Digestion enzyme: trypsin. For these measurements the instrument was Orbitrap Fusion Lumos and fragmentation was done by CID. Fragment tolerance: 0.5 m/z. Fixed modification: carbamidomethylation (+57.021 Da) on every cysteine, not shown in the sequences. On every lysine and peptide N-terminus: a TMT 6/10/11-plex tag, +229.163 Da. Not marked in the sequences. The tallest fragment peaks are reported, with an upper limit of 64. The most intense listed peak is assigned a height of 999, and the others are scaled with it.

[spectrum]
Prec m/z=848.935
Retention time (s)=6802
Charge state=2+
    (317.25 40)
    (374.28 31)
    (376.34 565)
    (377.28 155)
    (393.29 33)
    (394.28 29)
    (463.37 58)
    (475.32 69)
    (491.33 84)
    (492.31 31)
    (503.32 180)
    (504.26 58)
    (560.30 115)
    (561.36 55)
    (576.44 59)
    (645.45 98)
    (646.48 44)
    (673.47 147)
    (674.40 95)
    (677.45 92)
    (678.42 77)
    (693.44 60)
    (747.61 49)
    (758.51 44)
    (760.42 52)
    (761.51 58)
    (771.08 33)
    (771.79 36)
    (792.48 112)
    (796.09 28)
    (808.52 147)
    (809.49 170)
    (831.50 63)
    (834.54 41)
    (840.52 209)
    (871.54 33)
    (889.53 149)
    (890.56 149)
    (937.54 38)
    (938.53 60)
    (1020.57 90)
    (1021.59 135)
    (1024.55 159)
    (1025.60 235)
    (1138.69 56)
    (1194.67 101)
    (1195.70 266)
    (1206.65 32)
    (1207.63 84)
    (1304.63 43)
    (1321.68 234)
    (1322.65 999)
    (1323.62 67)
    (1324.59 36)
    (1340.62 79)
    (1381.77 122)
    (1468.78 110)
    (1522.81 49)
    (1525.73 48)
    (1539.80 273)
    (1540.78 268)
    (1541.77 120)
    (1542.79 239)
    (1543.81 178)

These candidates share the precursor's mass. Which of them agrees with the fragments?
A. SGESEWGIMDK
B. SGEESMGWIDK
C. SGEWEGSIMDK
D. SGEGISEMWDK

Option D: SGEGISEMWDK. The counts of b and y ions that match are 10 for A, 9 for B, 9 for C and 18 for D.

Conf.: 99%
Ions assigned:
317.25	b1
374.28	b2
376.34	y1
377.28	y1 isotope
475.32	a3
491.33	y2
492.31	y2 isotope
503.32	b3
504.26	b3 isotope
560.30	b4
561.36	b4 isotope
645.45	a5
673.47	b5
677.45	y3
760.42	b6
808.52	y4
871.54	b7-H2O
889.53	b7
937.54	y5
1020.57	b8
1024.55	y6
1194.67	y8
1206.65	b9
1304.63	b10-NH3
1321.68	b10